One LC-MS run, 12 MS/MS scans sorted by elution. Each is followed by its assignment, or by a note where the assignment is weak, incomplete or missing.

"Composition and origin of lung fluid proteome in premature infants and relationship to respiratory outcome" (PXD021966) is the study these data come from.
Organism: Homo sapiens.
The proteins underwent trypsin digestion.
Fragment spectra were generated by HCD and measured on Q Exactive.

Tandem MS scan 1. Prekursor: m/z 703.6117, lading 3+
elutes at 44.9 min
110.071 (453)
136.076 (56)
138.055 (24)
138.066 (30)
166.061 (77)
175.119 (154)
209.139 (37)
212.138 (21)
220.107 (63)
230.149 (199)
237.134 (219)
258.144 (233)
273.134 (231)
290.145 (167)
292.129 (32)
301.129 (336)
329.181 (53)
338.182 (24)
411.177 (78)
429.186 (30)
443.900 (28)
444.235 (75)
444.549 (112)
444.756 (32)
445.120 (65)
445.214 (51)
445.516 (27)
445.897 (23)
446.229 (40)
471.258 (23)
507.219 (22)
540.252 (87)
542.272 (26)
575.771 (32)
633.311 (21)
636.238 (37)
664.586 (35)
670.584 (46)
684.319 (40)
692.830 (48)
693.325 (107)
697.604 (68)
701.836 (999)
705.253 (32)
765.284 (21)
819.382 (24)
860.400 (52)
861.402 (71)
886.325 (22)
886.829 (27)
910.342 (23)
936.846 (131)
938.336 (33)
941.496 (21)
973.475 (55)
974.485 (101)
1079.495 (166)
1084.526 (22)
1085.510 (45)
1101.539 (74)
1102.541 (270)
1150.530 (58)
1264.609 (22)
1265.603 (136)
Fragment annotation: 110.071: immonium H; 175.119: y1; 209.139: a2; 237.134: b2; 290.145: y2; 338.182: b3; 636.238: y5; 670.584: y16+++; 697.604: precursor-H2O+++; 765.284: y6; 886.325: y14++; 886.829: y14++ isotope; 910.342: b15++; 936.846: y15++
Putative peptide: VHTEC[Carbamidomethyl]C[Carbamidomethyl]HGDLLEC[Carbamidomethyl]ADDR, carrying a sodium ion in place of a proton (+21.982 Da) at an undetermined site
ID confidence: uncertain, 40%
Other possibilities: none close

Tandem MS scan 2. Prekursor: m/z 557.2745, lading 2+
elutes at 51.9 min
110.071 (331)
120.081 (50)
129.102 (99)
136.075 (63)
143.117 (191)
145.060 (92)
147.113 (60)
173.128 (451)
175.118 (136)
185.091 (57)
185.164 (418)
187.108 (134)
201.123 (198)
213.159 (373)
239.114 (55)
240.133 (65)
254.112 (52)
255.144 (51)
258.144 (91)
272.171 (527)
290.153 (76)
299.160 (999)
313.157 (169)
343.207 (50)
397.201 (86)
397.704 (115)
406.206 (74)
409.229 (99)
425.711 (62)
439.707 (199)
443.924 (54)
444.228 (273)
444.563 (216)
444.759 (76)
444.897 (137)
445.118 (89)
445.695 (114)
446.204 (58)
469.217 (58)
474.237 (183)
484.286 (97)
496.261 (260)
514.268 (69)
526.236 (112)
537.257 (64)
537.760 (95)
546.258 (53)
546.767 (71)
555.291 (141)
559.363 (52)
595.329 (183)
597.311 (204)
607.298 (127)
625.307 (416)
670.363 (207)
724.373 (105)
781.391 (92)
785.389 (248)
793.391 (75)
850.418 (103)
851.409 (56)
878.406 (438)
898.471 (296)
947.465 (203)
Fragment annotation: 143.117: a1; 175.118: y1; 255.144: y2-NH3; 272.171: y2; 343.207: y3; 444.228: b3; 555.291: y5
Putative peptide: [Carbamidomethyl]-IC[Carbamidomethyl]LDPDAPR
ID confidence: uncertain, 40%
Other possibilities: none close

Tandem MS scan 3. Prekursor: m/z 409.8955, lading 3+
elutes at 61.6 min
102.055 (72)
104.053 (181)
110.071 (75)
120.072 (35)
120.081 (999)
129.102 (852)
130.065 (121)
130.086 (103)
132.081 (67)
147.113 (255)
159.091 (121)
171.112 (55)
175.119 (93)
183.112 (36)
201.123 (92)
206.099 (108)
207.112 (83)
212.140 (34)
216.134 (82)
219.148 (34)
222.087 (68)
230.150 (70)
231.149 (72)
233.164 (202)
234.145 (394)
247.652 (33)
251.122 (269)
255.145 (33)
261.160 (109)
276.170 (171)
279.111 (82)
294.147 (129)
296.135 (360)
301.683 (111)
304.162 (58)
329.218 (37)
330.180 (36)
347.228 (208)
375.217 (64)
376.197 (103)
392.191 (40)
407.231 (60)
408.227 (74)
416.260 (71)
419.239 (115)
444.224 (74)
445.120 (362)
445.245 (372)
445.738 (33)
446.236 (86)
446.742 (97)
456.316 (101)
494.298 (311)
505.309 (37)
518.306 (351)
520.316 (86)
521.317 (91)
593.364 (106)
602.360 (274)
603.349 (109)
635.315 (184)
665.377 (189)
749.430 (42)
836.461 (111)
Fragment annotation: 102.055: immonium E; 110.071: immonium H; 120.081: immonium F; 129.102: y1-H2O; 130.086: y1-NH3; 147.113: y1; 216.134: y2-H2O; 234.145: y2; 247.652: y4++; 296.135: b2; 329.218: y3-H2O; 347.228: y3; 494.298: y4; 593.364: y5; 635.315: b5
Putative peptide: TH[Carbamidomethyl]LPEVFLSK
ID confidence: favoured, 65%
Other possibilities: [Carbamidomethyl]-THLPEVFLSK - outside chance, 10%
The site of the modification is ambiguous.

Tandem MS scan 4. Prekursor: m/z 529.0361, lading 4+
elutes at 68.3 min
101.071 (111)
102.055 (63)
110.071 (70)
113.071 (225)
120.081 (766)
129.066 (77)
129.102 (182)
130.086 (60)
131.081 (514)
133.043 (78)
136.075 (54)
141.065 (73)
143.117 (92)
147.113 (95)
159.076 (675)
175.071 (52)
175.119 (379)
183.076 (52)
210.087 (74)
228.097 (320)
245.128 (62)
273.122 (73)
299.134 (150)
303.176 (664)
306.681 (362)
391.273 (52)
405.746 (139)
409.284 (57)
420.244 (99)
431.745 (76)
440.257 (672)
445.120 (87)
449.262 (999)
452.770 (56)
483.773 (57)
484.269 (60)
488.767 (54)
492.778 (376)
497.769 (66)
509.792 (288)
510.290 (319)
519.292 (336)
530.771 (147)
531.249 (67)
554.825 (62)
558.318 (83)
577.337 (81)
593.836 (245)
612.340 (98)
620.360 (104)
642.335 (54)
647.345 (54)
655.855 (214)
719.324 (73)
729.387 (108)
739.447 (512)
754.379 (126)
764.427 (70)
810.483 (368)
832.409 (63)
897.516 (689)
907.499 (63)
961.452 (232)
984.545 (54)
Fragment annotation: 102.055: immonium E; 110.071: immonium H; 120.081: b2-NH3++; 129.102: y1-H2O; 130.086: y1-NH3; 133.043: immonium C(cam); 147.113: y1; 420.244: y4; 452.770: b7++; 509.792: b8++; 510.290: b8++ isotope; 558.318: b9++; 593.836: b10++; 620.360: y6
Putative peptide: VRVELLH[Carbamidomethyl]NPAFC[Carbamidomethyl]SLATTK
ID confidence: outside chance, 25%
Other possibilities: none close

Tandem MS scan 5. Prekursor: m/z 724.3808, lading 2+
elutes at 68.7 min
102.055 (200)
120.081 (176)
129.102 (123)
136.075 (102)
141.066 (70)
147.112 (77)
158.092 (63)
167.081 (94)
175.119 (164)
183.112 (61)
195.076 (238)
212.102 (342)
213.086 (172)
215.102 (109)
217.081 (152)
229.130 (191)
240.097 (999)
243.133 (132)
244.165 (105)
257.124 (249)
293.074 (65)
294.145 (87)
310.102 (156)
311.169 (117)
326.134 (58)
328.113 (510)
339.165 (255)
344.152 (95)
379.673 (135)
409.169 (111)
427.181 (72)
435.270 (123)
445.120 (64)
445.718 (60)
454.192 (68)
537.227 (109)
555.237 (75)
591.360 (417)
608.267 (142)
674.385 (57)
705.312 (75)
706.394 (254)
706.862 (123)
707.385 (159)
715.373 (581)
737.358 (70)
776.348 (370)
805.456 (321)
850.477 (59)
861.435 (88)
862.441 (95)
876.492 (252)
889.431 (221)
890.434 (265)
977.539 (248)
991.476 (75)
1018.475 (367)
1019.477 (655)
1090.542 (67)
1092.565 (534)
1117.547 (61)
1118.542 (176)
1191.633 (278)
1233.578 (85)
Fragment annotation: -
Putative peptide: no reliable match

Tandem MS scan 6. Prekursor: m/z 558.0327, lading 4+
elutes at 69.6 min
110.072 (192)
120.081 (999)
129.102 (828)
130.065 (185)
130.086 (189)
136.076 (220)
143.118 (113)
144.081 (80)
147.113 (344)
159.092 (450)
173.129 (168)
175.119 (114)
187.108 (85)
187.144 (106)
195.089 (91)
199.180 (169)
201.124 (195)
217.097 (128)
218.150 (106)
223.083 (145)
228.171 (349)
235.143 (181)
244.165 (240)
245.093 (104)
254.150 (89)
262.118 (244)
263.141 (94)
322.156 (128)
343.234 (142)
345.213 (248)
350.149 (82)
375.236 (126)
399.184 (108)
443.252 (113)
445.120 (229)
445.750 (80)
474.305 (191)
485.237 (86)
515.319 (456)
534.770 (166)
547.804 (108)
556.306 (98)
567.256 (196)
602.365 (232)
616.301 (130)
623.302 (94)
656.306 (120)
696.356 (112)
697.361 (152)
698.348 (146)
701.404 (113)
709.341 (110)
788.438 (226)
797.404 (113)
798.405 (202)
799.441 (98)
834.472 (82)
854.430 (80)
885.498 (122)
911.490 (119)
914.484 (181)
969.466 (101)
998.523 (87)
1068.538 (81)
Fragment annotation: 110.072: immonium H; 129.102: a1; 159.092: immonium W; 175.119: y1; 228.171: a2; 375.236: y3; 443.252: y7++; 474.305: y4; 602.365: y5; 788.438: y6; 885.498: y7
Putative peptide: [Carbamidomethyl]-VVGGC[Carbamidomethyl]VAHPHSWPWQVSLR
ID confidence: outside chance, 20%
Other possibilities: VVGGC[Carbamidomethyl]VAHPH[Carbamidomethyl]SWPWQVSLR - outside chance, 5%; VVGGC[Carbamidomethyl]VAH[Carbamidomethyl]PHSWPWQVSLR - outside chance, 5%
The site of the modification is ambiguous.

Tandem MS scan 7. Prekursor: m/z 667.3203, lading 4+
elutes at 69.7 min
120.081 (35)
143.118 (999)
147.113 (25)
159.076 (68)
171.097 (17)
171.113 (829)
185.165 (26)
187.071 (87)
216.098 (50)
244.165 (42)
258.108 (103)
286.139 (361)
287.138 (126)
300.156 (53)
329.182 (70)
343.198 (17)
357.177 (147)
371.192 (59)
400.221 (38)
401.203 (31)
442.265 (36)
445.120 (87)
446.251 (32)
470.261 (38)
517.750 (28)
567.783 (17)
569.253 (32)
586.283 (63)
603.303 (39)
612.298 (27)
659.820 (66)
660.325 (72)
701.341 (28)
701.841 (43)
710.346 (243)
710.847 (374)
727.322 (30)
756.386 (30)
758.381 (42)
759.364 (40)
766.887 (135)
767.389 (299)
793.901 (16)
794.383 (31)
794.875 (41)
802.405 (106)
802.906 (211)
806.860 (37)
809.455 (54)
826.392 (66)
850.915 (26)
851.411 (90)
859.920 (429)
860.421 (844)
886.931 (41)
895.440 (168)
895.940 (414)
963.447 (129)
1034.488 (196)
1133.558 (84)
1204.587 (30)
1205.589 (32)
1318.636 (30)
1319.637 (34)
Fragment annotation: -
Putative peptide: none found

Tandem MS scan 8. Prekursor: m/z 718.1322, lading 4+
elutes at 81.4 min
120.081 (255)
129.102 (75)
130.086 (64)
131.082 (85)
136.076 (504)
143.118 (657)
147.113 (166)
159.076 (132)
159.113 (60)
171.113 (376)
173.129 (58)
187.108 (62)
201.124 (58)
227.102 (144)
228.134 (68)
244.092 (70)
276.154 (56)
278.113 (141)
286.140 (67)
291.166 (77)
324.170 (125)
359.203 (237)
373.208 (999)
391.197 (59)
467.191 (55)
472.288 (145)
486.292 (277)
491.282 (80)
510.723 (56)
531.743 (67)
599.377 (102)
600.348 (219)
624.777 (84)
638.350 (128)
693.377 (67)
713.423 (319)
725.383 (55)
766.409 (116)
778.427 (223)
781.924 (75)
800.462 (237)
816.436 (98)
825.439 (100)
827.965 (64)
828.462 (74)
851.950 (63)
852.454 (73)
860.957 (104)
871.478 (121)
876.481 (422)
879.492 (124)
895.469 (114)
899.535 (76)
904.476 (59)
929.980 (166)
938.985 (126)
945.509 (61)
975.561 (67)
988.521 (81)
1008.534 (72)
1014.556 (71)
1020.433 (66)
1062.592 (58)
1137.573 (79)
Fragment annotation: 120.081: immonium F; 129.102: y1-H2O; 130.086: y1-NH3; 147.113: y1; 291.166: y3; 491.282: y5; 638.350: y6; 766.409: y7; 879.492: y8; 1008.534: y9; 1137.573: y10
Putative peptide: SHALQLNNRQIRGLEEELQFSLGSK at M+2
ID confidence: outside chance, 25%
Other possibilities: SHALQLNN[Deamidated]RQIRGLEEELQFSLGSK at M+1 - outside chance, 25%; SHALQLN[Deamidated]NRQIRGLEEELQFSLGSK at M+1 - outside chance, 20%; SHALQ[Deamidated]LNNRQIRGLEEELQFSLGSK at M+1 - outside chance, 10%
Either deamidation, or the instrument picked a heavier isotope.

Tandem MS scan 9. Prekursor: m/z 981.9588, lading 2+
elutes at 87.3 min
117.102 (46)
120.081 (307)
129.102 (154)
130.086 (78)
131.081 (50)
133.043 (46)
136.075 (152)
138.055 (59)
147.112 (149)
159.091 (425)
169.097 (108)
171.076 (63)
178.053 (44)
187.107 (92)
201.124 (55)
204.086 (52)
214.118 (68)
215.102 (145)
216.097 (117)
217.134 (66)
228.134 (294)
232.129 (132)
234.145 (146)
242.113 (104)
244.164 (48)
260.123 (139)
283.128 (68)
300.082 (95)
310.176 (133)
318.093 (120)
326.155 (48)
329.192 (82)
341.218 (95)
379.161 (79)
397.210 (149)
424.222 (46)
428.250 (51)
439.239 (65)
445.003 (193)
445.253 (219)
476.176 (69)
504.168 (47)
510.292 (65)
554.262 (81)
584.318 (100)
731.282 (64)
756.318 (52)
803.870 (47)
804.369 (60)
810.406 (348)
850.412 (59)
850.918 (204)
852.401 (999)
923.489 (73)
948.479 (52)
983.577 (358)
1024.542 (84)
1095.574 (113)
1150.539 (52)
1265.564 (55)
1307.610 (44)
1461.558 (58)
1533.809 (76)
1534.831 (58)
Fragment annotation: 120.081: immonium F; 129.102: y1-H2O; 130.086: y1-NH3; 131.081: a1; 136.075: immonium Y; 147.112: y1; 232.129: a2; 234.145: y2; 242.113: b2-H2O; 260.123: b2; 300.082: internal DSD-H2O; 318.093: internal DSD; 326.155: internal PPM; 397.210: y3; 424.222: internal FLY; 439.239: internal PPML; 510.292: y4; 554.262: internal PPMLD; 803.870: y14++; 804.369: y14++ isotope; 852.401: y15++; 948.479: y8; 1150.539: y10; 1265.564: y11
Putative peptide: [Carbamidomethyl]-TTPPMLDSDGSFFLYSK
ID confidence: favoured, 70%
Other possibilities: none close

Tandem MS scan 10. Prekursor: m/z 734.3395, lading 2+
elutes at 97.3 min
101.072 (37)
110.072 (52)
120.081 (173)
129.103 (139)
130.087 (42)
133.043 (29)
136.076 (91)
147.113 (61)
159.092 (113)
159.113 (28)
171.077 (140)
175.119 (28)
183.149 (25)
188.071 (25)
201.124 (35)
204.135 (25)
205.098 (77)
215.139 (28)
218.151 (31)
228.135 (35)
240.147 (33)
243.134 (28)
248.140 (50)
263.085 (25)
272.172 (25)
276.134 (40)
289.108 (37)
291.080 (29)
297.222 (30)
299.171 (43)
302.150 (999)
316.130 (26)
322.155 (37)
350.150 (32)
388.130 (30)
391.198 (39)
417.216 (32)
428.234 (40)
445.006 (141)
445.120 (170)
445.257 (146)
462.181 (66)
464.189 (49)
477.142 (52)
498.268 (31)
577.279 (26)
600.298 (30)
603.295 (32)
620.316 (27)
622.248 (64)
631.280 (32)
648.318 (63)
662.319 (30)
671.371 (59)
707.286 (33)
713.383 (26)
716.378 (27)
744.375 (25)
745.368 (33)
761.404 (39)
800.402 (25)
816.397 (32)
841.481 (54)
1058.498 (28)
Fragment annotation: 133.043: immonium C(cam); 136.076: immonium Y; 159.092: immonium W; 205.098: y1; 228.135: internal NL; 299.171: internal NLA; 302.150: y2; 322.155: a2; 350.150: b2; 391.198: internal YNL; 462.181: y3; 464.189: b3; 577.279: b4; 620.316: a5; 631.280: b5-NH3; 648.318: b5; 707.286: y6; 744.375: b6-NH3; 761.404: b6; 800.402: b7-H2O
Putative peptide: WYNLAIGSTC[Carbamidomethyl]PW
ID confidence: secure, 99%
Other possibilities: none close

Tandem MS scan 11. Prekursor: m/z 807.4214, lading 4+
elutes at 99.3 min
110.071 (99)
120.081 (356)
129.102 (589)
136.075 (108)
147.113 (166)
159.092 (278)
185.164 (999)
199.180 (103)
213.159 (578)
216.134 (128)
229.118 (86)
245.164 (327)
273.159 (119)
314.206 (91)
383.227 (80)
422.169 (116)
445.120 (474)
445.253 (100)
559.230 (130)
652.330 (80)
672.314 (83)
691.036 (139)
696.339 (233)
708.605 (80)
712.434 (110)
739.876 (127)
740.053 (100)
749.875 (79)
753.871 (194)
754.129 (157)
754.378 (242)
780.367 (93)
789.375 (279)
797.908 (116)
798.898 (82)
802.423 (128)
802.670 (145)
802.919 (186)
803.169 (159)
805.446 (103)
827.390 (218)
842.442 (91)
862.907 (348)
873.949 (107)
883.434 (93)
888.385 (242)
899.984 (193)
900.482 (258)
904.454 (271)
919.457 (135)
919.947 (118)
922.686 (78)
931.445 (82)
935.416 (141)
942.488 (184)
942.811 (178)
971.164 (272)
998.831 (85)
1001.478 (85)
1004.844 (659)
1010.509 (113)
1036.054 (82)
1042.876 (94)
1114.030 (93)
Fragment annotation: 110.071: immonium H; 120.081: immonium F; 129.102: y1-H2O; 147.113: y1; 185.164: a2; 213.159: b2; 314.206: b3; 383.227: b4-H2O; 422.169: y3; 559.230: y4; 672.314: y5; 802.423: precursor-H2O++++; 802.670: precursor-NH3++++; 802.919: precursor-NH3++++ isotope; 803.169: precursor-NH3++++ 2nd isotope; 873.949: y15++; 888.385: y7; 904.454: y24+++; 931.445: y16++; 971.164: y26+++; 1001.478: y8; 1004.844: y27+++; 1114.030: y19++
Putative peptide: VLTSLGDAIKHLDDLKGTFAQLSELHC[Carbamidomethyl]DK at M+2
ID confidence: probable, 90%
Other possibilities: none close

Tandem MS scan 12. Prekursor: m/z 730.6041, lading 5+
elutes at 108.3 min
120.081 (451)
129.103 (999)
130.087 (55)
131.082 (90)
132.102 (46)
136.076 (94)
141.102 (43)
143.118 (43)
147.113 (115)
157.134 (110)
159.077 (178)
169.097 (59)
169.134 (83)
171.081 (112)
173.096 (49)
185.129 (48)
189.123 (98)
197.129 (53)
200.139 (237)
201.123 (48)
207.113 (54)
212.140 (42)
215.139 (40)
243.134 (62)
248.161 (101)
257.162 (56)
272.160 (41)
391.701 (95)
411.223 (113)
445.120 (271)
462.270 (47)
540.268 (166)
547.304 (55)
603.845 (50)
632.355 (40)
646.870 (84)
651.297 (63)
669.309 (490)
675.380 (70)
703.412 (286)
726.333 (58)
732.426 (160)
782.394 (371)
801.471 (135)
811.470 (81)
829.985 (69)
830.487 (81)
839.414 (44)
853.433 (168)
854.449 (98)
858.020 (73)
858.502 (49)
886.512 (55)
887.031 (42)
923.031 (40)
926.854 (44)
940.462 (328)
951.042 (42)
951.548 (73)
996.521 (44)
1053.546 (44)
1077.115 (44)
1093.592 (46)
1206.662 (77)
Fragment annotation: 120.081: immonium F; 129.103: y1-H2O; 130.087: y1-NH3; 131.082: internal SA-CO; 136.076: immonium Y; 141.102: internal PA-CO; 147.113: y1; 157.134: internal AL-CO; 159.077: internal SA; 169.097: internal PA; 169.134: internal PV-CO; 185.129: internal AL; 197.129: internal PV; 200.139: b2; 201.123: internal LS; 215.139: internal LE-CO; 243.134: internal LE; 248.161: y2; 272.160: internal LSA; 391.701: y6++; 411.223: y3; 462.270: internal SFKV; 540.268: y4; 646.870: b12++; 651.297: y5-H2O; 669.309: y5; 703.412: b13++; 782.394: y6; 801.471: b15++; 853.433: y7; 858.020: b16++; 940.462: y8; 951.042: b17++; 951.548: b17++ isotope; 1053.546: y9
Putative peptide: AKPALEDLRQGLLPVLE[Carbamidomethyl]SFKVSFLSALEEYTK
ID confidence: outside chance, 25%
Other possibilities: none close